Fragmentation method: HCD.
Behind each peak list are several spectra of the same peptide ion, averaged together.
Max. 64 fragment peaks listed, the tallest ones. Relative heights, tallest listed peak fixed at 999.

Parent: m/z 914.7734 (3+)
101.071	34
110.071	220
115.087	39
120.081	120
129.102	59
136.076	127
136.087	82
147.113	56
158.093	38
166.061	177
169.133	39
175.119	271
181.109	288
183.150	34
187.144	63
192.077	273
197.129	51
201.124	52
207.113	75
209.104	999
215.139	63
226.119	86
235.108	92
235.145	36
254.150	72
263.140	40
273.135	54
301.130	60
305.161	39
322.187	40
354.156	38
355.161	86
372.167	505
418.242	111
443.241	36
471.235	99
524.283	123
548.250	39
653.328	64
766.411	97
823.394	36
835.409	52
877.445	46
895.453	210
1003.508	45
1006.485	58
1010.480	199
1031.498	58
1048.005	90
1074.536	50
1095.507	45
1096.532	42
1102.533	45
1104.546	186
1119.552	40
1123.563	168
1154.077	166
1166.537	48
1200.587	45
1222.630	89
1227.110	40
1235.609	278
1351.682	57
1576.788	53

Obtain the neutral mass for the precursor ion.
Neutral mass: 2741.298 Da; formula: (m/z − 1.00728) × 3.

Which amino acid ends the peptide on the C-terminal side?
Arginine (R).

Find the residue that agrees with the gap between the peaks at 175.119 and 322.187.
The step is 147.068; phenylalanine (F) has residue mass 147.068 and matches it.

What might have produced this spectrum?
AHYVLM(+15.99)NVEAPQEVIDELETTFR with a sodium ion in place of a proton (+21.982 Da) (unlocalised)
Chance of being right: 0.99
Next best: none close

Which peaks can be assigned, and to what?
b2 209.104, b3 372.167, a2 181.109, y1 175.119, Imm-H 110.071, y7 895.453, y8 1010.480, y9 1123.563, Imm-Y 136.076, y4 524.283, Imm-F 120.081, b4 471.235, y6 766.411, y10 1222.630, internal-PQE 355.161, internal-PQ 226.119, y5 653.328, internal-HY 301.130, y17++ 1006.485, b9-CH4SO 1031.498, y11 1351.682, internal-HY-CO 273.135, y13 1576.788, b10 1166.537, y7-H2O 877.445, b10-CH4SO 1102.533, y2 322.187, internal-YV 263.140, b9++ 548.250, y2-NH3 305.161, b3-H2O 354.156, y1-NH3 158.093, internal-YV-CO 235.145, a4 443.241, Imm-Q 101.071

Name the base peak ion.
The ion b2 accounts for m/z 209.104: the first 2 residues (AH), charge 1+.